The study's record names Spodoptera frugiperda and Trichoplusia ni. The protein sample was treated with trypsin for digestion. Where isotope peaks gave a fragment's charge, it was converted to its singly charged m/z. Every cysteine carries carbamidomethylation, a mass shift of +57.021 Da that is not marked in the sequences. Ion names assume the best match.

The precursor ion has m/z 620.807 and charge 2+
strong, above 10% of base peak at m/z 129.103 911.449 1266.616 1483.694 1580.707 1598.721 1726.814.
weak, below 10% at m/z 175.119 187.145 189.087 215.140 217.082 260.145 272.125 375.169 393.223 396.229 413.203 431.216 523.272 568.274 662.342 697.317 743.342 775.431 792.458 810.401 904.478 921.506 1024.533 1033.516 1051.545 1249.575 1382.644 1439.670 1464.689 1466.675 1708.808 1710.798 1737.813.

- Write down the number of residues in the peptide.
  A total of 10 residues.

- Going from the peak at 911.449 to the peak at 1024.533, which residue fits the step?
  The residue mass of leucine or isoleucine (L/I) is 113.084, which matches the gap of 113.084.

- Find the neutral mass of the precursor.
  1239.599 Da, found by subtracting 1.00728 from the m/z and multiplying the difference by 2.

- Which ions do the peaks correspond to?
  175.119: y1+ | 568.274: y4+ | 697.317: y5+ | 810.401: y6+ | 911.449: y7+ | 1024.533: y8+ | 217.082: b2+ | 431.216: b4+ | 413.203: b4-H2O+ | 189.087: a2+

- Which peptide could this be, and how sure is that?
  SEITLETYER (near certain)

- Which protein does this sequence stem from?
  Uncharacterized protein LOC118273926 (LOC118273926, A0A9R0ENP6, Spodoptera frugiperda), residues 1321 to 1330 (shared; other genes: 2).

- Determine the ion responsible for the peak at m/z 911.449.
  m/z 911.449 is assigned as y7+, that is, the last 7 residues (TLETYER), charge 1+.